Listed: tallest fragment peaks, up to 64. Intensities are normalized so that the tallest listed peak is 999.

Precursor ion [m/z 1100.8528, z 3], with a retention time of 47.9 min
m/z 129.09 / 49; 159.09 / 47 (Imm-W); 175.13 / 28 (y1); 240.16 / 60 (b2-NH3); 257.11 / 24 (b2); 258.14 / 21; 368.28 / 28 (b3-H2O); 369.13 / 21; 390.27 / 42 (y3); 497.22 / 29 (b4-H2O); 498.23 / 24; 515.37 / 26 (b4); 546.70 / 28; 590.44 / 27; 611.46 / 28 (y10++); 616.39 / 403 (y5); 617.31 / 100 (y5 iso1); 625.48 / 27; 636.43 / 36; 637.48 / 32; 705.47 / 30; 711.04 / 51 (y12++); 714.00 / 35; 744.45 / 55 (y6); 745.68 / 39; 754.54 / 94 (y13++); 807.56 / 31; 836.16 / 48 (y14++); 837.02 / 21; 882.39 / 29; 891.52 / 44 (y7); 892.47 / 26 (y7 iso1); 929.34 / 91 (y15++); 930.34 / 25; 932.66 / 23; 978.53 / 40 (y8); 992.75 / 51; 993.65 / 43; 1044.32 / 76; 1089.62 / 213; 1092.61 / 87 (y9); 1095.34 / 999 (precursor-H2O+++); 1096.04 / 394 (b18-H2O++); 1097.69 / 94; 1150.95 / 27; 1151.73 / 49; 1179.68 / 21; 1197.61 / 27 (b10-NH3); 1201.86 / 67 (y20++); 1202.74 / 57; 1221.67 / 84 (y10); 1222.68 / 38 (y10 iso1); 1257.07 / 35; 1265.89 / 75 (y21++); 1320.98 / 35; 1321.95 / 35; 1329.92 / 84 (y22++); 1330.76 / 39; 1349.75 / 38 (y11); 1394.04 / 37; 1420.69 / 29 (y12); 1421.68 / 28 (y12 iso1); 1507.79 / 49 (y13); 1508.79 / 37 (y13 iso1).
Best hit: QQEEKQQTTLTEWYSAQENSFKPESQR (99%)
Formula: C141H214N40O52 | Monoisotopic mass: 3299.5331 Da | Intensity explained: 72% | Neutral mass: 3299.537 Da | Order taken from the database: T8-E12, P23-E24, S25-Q26

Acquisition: organism=Homo sapiens. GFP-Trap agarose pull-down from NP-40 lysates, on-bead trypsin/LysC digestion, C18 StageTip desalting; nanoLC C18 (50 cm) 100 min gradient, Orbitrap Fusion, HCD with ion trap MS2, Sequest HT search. Experimental condition: strain: HEK293T; material: cells; extract: GFP-Trap immunoprecipitate, on-bead tryptic digest. The peptides come from proteins digested with trypsin. Run on Orbitrap Fusion, fragmented with HCD. Fragment tolerance: 0.5 m/z.